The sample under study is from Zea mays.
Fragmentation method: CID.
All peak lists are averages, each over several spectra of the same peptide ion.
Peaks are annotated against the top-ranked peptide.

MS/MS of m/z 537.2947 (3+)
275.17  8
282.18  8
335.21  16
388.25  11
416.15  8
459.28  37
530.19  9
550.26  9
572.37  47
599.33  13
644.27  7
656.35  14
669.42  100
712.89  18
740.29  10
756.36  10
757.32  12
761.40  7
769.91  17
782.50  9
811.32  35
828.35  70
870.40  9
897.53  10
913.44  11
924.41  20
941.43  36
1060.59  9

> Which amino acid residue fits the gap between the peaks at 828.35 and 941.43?
Spacing 113.08 -> leucine or isoleucine (L/I), residue mass 113.08.

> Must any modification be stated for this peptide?
No modification to report.

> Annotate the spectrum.
275.17 -> y2 | 282.18 -> int. PLA | 335.21 -> y6^2+ | 388.25 -> y3 | 416.15 -> int. HYD | 459.28 -> y4 | 530.19 -> int. NHYD | 550.26 -> b5 | 572.37 -> y5 | 599.33 -> y10^2+ | 656.35 -> y11^2+ | 669.42 -> y6 | 712.89 -> y12^2+ | 761.40 -> y13-NH3^2+ | 769.91 -> y13^2+ | 782.50 -> y7 | 811.32 -> b7-NH3 | 828.35 -> b7 | 897.53 -> y8 | 913.44 -> a8 | 924.41 -> b8-NH3 | 941.43 -> b8 | 1060.59 -> y9

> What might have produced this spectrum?
ANLNHYDLPLALQK - near certain, 99%

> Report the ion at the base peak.
m/z 669.42 is identified as y6, representing the last 6 residues (PLALQK), charge 1+.

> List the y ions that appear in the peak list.
y2, y3, y4, y5, y6, y7, y8, y9, y10, y11, y12 and y13.

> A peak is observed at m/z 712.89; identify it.
m/z: 712.89 | Ion: y12^2+ | Description: the last 12 residues (LNHYDLPLALQK), charge 2+

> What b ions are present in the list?
b5, b7 and b8.